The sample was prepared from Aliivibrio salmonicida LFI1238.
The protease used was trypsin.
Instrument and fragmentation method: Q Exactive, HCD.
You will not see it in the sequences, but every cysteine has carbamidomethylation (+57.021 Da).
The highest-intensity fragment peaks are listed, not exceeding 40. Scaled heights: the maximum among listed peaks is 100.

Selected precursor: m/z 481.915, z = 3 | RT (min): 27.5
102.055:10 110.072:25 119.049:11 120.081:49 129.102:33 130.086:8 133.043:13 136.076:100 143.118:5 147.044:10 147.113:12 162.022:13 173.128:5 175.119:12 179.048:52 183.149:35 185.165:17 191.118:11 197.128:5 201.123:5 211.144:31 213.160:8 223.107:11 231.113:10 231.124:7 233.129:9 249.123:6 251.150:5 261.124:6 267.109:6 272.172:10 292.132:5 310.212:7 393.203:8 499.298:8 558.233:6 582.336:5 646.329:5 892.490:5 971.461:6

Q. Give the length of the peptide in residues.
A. The peptide is 12 residues long.

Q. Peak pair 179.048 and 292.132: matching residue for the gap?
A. The spacing of 113.084 matches leucine or isoleucine (L/I), whose residue mass is 113.084.

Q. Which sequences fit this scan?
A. YPLVADVKHEIC (near certain)

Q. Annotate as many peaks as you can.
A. 102.055: immonium E, 110.072: immonium H, 133.043: immonium C(cam), 136.076: immonium Y, 179.048: y1, 233.129: a2, 261.124: b2, 292.132: y2, 310.212: internal PLV, 393.203: y6^2, 558.233: y4, 971.461: y8

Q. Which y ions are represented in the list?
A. y1, y2, y4, y6 and y8.